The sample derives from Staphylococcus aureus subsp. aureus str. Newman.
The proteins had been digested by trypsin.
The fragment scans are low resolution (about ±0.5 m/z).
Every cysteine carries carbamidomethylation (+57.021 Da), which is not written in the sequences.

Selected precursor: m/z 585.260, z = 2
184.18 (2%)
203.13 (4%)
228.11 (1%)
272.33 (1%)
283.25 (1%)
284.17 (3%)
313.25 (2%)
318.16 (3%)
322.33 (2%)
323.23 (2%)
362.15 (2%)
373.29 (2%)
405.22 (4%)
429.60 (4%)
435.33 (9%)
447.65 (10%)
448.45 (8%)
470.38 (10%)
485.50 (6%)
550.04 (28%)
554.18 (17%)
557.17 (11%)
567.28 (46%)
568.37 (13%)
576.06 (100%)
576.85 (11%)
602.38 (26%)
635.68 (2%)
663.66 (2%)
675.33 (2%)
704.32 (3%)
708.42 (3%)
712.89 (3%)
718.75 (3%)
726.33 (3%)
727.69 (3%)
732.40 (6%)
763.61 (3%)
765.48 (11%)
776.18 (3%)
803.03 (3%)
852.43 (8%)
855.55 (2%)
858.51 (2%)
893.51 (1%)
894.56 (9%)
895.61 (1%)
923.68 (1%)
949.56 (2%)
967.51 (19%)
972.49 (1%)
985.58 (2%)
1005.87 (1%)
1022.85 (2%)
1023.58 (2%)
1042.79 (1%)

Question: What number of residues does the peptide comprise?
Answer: Peptide length = 10 residues.

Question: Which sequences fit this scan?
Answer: TTDSYGTMQR(+10) (0.99)

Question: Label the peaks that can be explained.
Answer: 313.25 -> y(2); 602.38 -> y(5); 765.48 -> y(6); 852.43 -> y(7); 967.51 -> y(8); 203.13 -> b(2); 318.16 -> b(3); 405.22 -> b(4); 726.33 -> b(7); 708.42 -> b(7)-18; 576.06 -> precursor-18^2

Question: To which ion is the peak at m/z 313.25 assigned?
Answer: The ion observed at m/z 313.25 is y(2). It represents the last 2 residues (QR), charge 1+.